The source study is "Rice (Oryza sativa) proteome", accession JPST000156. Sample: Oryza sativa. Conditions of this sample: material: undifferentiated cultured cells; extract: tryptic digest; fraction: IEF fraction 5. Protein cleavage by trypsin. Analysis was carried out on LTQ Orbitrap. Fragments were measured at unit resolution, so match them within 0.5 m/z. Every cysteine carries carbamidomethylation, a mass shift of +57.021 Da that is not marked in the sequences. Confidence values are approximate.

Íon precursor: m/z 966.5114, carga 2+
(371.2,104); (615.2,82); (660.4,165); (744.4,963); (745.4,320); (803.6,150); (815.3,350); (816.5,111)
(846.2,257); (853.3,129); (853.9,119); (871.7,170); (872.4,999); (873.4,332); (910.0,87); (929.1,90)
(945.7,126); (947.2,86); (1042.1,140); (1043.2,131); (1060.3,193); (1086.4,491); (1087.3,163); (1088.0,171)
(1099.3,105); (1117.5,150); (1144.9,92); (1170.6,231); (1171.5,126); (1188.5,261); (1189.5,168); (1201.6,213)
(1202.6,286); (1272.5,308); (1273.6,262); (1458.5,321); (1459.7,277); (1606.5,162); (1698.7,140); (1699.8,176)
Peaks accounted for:
371.2 → y3
660.4 → b6
744.4 → y6
745.4 → y6 M+1
803.6 → y14^2+
815.3 → y7
816.5 → y7 M+1
846.2 → b8
853.3 → y15^2+
872.4 → y8
873.4 → y8 M+1
947.2 → b9
1060.3 → b10
1086.4 → y10
1087.3 → y10 M+1
1117.5 → b11
1170.6 → b12-H2O
1171.5 → b12-H2O M+1
1188.5 → b12
1189.5 → b12 M+1
1201.6 → y11
1272.5 → y12
1273.6 → y12 M+1
1458.5 → y13
1459.7 → y13 M+1
1698.7 → b16
1699.8 → b16 M+1
Sequence: GGLVFWADTIGAPYIHSK
Reliability: firm
Other candidates: n/a
Formula: C92H134N22O24
Mass error: +7.3 ppm
Explained intensity: 81%
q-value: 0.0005
Precursor neutral mass: 1931.008 Da